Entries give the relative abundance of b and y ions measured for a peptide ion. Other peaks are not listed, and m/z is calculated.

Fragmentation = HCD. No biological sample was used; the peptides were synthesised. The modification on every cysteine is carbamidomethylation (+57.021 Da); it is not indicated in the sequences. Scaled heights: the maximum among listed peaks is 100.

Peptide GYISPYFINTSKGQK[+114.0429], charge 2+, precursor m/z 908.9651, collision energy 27
(221.092 36%) <b2>;
(261.156 43%) <y1>;
(334.176 49%) <b3>;
(389.214 7%) <y2>;
(421.208 45%) <b4>;
(446.236 21%) <y3>;
(574.331 17%) <y4>;
(650.338 6%) <y10^2+>;
(661.363 26%) <y5>;
(698.865 82%) <y11^2+>;
(742.381 52%) <y12^2+>;
(762.410 24%) <y6>;
(798.923 8%) <y13^2+>;
(828.393 12%) <b7>;
(876.453 89%) <y7>;
(941.477 12%) <b8>;
(989.537 62%) <y8>;
(1136.606 53%) <y9>;
(1299.669 22%) <y10>;
(1396.722 100%) <y11>;
(1483.754 32%) <y12>

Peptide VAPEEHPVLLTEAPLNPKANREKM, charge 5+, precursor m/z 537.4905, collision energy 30
(150.058 16%) <y1>;
(171.113 35%) <b2>;
(278.153 2%) <y2>;
(380.685 2%) <b7^2+>;
(430.219 1%) <b8^2+>;
(433.240 36%) <y11^3+>;
(438.740 3%) <y7^2+>;
(456.919 6%) <y12^3+>;
(486.761 4%) <b9^2+>;
(487.266 22%) <y8^2+>;
(533.615 4%) <y14^3+>;
(543.303 1%) <b10^2+>;
(544.287 24%) <y9^2+>;
(600.830 12%) <y10^2+>;
(649.356 100%) <y11^2+>;
(658.348 1%) <b12^2+>;
(663.310 1%) <b6>;
(674.379 4%) <y18^3+>;
(677.340 4%) <y5>;
(684.874 45%) <y12^2+>;
(748.377 7%) <y6>;
(749.396 32%) <y13^2+>;
(760.362 2%) <b7>;
(799.920 48%) <y14^2+>;
(806.093 2%) <y21^3+>;
(856.462 16%) <y15^2+>;
(876.472 1%) <y7>;
(904.483 2%) <b17^2+>;
(913.004 14%) <y16^2+>;
(972.515 3%) <b9>;
(973.525 15%) <y8>;
(1087.568 3%) <y9>;
(1297.704 2%) <y11>

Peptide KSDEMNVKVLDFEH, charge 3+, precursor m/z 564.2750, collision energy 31
(156.077 100%) <y1>;
(216.134 2%) <b2>;
(285.119 8%) <y2>;
(331.161 2%) <b3>;
(432.188 14%) <y3>;
(444.235 5%) <y7^2+>;
(460.204 3%) <b4>;
(493.769 2%) <y8^2+>;
(516.263 6%) <b9^2+>;
(547.215 14%) <y4>;
(550.790 3%) <y9^2+>;
(572.805 2%) <b10^2+>;
(591.244 6%) <b5>;
(616.311 4%) <y10^2+>;
(630.319 4%) <b11^2+>;
(660.299 22%) <y5>;
(680.832 5%) <y11^2+>;
(705.287 7%) <b6>;
(738.345 10%) <y12^2+>;
(759.367 27%) <y6>;
(768.374 3%) <b13^2+>;
(781.861 28%) <y13^2+>;
(804.356 18%) <b7>;
(887.462 10%) <y7>;
(932.451 4%) <b8>;
(986.531 2%) <y8>;
(1100.573 2%) <y9>

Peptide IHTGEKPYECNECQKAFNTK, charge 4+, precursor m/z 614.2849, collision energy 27
(147.113 2%) <y1>;
(248.160 2%) <y2>;
(251.150 45%) <b2>;
(352.198 6%) <b3>;
(498.750 4%) <y8^2+>;
(580.309 6%) <y5>;
(596.927 12%) <y14^3+>;
(608.277 2%) <b10^2+>;
(639.626 2%) <y15^3+>;
(700.308 4%) <y11^2+>;
(701.647 12%) <y17^3+>;
(708.404 4%) <y6>;
(735.330 100%) <y18^3+>;
(736.326 43%) <b18^3+>;
(764.830 4%) <y12^2+>;
(781.016 6%) <y19^3+>;
(846.361 2%) <y13^2+>;
(894.888 12%) <y14^2+>

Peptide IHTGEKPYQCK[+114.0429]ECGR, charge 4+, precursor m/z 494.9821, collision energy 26
(196.589 2%) <y3^2+>;
(232.140 11%) <y2>;
(251.150 61%) <b2>;
(333.682 2%) <b6^2+>;
(352.198 8%) <b3>;
(382.179 2%) <y5^2+>;
(392.171 42%) <y3>;
(437.857 15%) <y9^3+>;
(463.740 2%) <b8^2+>;
(480.555 5%) <y10^3+>;
(486.238 20%) <b11^3+>;
(521.214 33%) <y4>;
(523.570 9%) <y11^3+>;
(527.769 2%) <b9^2+>;
(529.252 7%) <b12^3+>;
(542.577 6%) <y12^3+>;
(576.259 100%) <y13^3+>;
(582.596 3%) <b13^3+>;
(607.785 9%) <b10^2+>;
(621.946 53%) <y14^3+>;
(656.282 30%) <y9^2+>;
(666.357 5%) <b6>;
(720.330 5%) <y10^2+>;
(763.352 4%) <y5>;
(784.851 5%) <y11^2+>;
(813.362 5%) <y12^2+>;
(923.382 3%) <y6>

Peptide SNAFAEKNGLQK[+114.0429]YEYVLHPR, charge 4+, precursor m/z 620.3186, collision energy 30
(175.119 11%) <y1>;
(202.082 100%) <b2>;
(205.119 6%) <y3^2+>;
(261.661 9%) <y4^2+>;
(272.172 54%) <y2>;
(273.119 46%) <b3>;
(311.195 3%) <y5^2+>;
(392.727 7%) <y6^2+>;
(409.231 45%) <y3>;
(420.188 4%) <b4>;
(457.248 3%) <y7^2+>;
(491.225 4%) <b5>;
(522.315 52%) <y4>;
(538.780 15%) <y8^2+>;
(621.383 24%) <y5>;
(659.849 23%) <y9^2+>;
(663.350 16%) <y15^3+>;
(687.029 59%) <y16^3+>;
(723.878 12%) <y10^2+>;
(736.052 58%) <y17^3+>;
(759.731 47%) <y18^3+>;
(784.446 41%) <y6>;
(808.931 17%) <y12^2+>;
(865.952 21%) <y13^2+>;
(913.489 33%) <y7>;
(919.427 5%) <b9>;
(930.000 9%) <y14^2+>;
(994.521 8%) <y15^2+>;
(1030.040 12%) <y16^2+>;
(1076.552 26%) <y8>

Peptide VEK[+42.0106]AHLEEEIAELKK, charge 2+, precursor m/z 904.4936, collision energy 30
(147.113 13%) <y1>;
(229.118 8%) <b2>;
(275.208 67%) <y2>;
(388.292 38%) <y3>;
(399.224 57%) <b3>;
(470.261 27%) <b4>;
(517.334 11%) <y4>;
(554.269 35%) <b9^2+>;
(588.372 9%) <y5>;
(607.320 58%) <b5>;
(610.812 27%) <b10^2+>;
(646.330 10%) <b11^2+>;
(669.867 50%) <y11^2+>;
(705.385 30%) <y12^2+>;
(710.851 13%) <b12^2+>;
(720.404 48%) <b6>;
(790.438 93%) <y13^2+>;
(830.498 8%) <y7>;
(849.446 38%) <b7>;
(854.959 38%) <y14^2+>;
(959.541 26%) <y8>;
(978.489 22%) <b8>;
(1088.583 65%) <y9>;
(1107.532 75%) <b9>;
(1201.667 78%) <y10>;
(1220.616 59%) <b10>;
(1291.653 42%) <b11>;
(1338.726 70%) <y11>;
(1409.763 35%) <y12>;
(1420.695 100%) <b12>;
(1533.780 54%) <b13>

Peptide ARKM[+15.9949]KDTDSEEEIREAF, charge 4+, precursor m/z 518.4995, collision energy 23
(166.086 42%) <y1>;
(237.123 3%) <y2>;
(318.179 3%) <y5^2+>;
(373.703 2%) <b6^2+>;
(382.701 2%) <y6^2+>;
(393.521 13%) <b10^3+>;
(424.226 1%) <b7^2+>;
(436.535 19%) <b11^3+>;
(447.222 2%) <y7^2+>;
(479.549 13%) <b12^3+>;
(481.740 6%) <b8^2+>;
(517.244 1%) <b13^3+>;
(522.267 17%) <y4>;
(525.256 11%) <b9^2+>;
(569.277 9%) <b14^3+>;
(589.777 39%) <b10^2+>;
(612.292 27%) <b15^3+>;
(635.351 25%) <y5>;
(635.971 100%) <b16^3+>;
(654.298 26%) <b11^2+>;
(718.820 22%) <b12^2+>;
(746.398 2%) <b6>;
(764.394 16%) <y6>;
(893.436 6%) <y7>

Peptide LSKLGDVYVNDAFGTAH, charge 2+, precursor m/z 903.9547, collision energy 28
(156.077 100%) <y1>;
(227.114 17%) <y2>;
(329.218 15%) <b3>;
(385.183 14%) <y4>;
(442.302 30%) <b4>;
(499.324 6%) <b5>;
(532.251 7%) <y5>;
(603.289 21%) <y6>;
(614.351 15%) <b6>;
(713.419 16%) <b7>;
(718.315 11%) <y7>;
(803.897 27%) <y15^2+>;
(832.358 26%) <y8>;
(847.413 15%) <y16^2+>;
(931.427 17%) <y9>;
(1094.490 43%) <y10>;
(1193.559 23%) <y11>;
(1204.621 6%) <b11>;
(1308.585 7%) <y12>;
(1365.607 33%) <y13>;
(1478.691 18%) <y14>